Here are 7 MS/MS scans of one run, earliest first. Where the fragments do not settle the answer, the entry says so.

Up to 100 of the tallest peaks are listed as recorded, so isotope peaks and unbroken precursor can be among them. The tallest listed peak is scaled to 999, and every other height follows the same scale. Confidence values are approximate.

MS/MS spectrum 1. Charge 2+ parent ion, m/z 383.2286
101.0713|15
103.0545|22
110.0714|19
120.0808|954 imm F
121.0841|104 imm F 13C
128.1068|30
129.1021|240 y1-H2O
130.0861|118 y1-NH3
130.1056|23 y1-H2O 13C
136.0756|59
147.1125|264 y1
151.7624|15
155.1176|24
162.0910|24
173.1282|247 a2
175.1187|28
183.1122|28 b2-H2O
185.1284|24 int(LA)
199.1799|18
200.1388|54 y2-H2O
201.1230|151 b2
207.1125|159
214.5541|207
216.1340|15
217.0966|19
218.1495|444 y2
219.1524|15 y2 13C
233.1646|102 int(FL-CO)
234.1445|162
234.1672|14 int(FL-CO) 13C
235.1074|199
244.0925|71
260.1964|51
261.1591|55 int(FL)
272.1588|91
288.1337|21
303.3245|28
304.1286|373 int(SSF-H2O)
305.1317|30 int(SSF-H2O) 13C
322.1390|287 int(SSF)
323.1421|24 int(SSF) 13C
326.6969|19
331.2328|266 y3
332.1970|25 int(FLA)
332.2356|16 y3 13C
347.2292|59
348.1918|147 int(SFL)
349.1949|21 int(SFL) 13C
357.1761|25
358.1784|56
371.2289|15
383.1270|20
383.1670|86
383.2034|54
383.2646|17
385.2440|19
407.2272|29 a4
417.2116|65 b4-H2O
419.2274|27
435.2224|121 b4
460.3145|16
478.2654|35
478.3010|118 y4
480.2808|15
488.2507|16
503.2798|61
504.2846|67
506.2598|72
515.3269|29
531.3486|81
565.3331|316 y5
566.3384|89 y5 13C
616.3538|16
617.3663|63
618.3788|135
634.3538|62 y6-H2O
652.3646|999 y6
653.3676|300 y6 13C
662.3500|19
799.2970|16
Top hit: ISSFLAK (95%)
Share of listed intensity explained: 73%; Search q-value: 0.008; Order not fixed by the main ion series: none
Probable co-eluting peptide: FSALISK (2+), giving y2 (234.14), b2 (235.11), y3 (347.23), b4 (419.23), y4 (460.31), y5 (531.35), y6 (618.38)

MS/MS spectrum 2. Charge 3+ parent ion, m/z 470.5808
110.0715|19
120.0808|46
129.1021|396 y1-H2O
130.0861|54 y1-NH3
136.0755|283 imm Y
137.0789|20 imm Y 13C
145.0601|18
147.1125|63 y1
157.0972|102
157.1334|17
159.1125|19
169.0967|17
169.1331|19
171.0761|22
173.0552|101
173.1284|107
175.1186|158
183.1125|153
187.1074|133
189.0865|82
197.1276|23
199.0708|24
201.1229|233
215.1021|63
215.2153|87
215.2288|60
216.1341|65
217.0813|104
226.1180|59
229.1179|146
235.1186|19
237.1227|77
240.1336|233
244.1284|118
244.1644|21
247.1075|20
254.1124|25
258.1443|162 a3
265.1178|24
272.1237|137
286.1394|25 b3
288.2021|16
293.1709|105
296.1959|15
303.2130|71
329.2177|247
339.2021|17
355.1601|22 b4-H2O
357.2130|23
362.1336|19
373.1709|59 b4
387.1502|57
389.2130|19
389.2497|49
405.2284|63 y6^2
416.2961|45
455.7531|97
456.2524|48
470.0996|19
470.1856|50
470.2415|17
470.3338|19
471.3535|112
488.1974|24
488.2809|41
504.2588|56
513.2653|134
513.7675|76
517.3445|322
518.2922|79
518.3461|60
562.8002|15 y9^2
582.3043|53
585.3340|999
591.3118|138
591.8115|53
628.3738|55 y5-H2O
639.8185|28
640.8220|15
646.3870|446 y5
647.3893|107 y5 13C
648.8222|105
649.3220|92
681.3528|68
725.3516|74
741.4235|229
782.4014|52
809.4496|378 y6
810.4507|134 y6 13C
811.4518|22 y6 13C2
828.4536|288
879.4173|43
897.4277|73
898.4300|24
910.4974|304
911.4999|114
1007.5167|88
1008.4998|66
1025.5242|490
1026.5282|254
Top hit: GIDSIDYIRTEK (75%)

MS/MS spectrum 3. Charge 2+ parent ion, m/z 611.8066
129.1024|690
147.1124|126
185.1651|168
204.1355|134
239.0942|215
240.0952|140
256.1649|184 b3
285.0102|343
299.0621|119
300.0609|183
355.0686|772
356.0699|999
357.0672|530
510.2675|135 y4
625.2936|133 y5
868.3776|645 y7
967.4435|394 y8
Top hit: AALVNEDSFTR (90%)
Share of listed intensity explained: 25%; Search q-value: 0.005; Order not fixed by the main ion series: A1-L3, N5-E6, S8-R11

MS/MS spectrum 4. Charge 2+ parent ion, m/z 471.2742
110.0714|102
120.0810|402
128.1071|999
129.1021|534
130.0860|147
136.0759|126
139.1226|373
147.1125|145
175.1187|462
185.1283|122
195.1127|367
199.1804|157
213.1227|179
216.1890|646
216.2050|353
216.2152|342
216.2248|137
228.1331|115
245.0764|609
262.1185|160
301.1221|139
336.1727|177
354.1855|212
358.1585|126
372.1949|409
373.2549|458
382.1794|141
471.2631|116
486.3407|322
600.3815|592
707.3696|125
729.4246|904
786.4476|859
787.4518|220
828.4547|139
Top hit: not identified

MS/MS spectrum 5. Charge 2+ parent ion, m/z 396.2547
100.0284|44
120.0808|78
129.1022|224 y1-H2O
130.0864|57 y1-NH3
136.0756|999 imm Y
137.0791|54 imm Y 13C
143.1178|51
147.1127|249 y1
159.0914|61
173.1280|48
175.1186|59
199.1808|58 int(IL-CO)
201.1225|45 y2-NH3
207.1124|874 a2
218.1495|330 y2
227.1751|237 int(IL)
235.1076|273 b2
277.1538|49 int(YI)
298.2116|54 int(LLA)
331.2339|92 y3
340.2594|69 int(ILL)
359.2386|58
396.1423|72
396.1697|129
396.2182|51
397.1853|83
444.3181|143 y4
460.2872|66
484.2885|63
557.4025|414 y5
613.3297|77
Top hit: AYILLAK (90%)
Share of listed intensity explained: 82%; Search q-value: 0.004; Order not fixed by the main ion series: A1-Y2
Probable co-eluting peptide: RVLDELTLAR (3+), giving y1 (175.12), y3 (359.24), y4 (460.29), b4 (484.29), b5 (613.33)

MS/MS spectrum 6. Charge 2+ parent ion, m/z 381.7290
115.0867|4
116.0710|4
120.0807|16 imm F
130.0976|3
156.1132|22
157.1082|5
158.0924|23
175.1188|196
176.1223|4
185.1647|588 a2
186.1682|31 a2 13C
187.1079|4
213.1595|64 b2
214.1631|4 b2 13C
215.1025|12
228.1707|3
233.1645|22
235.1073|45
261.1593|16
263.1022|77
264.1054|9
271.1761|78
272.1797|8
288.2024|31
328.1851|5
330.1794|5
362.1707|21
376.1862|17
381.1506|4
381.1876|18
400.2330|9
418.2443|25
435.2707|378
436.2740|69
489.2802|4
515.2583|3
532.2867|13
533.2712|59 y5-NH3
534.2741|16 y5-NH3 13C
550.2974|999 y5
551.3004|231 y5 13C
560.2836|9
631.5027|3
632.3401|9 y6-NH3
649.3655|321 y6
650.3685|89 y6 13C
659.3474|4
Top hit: IVAANFK (40%)

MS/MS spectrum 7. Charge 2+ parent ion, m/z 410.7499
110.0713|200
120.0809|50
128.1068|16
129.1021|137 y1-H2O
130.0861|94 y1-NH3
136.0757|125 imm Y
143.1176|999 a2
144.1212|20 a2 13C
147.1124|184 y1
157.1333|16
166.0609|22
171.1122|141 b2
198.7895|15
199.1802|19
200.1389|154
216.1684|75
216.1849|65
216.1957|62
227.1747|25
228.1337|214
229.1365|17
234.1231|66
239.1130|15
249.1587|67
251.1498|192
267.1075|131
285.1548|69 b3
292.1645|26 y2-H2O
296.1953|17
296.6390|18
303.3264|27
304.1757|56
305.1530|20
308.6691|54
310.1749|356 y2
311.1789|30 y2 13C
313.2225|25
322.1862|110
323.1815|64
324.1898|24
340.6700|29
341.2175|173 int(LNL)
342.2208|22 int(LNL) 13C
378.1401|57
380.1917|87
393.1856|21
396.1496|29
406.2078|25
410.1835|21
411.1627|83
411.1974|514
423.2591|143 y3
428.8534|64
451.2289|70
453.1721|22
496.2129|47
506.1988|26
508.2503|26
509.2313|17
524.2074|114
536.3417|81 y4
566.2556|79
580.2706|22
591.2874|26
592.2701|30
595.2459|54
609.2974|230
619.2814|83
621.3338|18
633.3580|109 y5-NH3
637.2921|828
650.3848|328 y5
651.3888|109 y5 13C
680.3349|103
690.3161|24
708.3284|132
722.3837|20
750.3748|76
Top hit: GLNLLYK (80%)

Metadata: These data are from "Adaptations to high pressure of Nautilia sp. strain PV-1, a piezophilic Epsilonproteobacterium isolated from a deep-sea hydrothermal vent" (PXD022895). The material is from Nautilia sp. PV-1. The study examines how hydrostatic pressure affects protein expression in a piezophilic, thermophilic, chemolithoautotrophic deep-sea vent bacterium. Cells were grown in a high-pressure continuous culture at high pressure (20 MPa) and low pressure, and in low-pressure batch culture, and compared by label-free spectral-counting proteomics with two biological and two technical replicates. Experimental condition: strain: PV-1; material: cells; genome: NZ_CP026530. The protease used was trypsin. Tandem mass spectra were obtained on Q Exactive HF.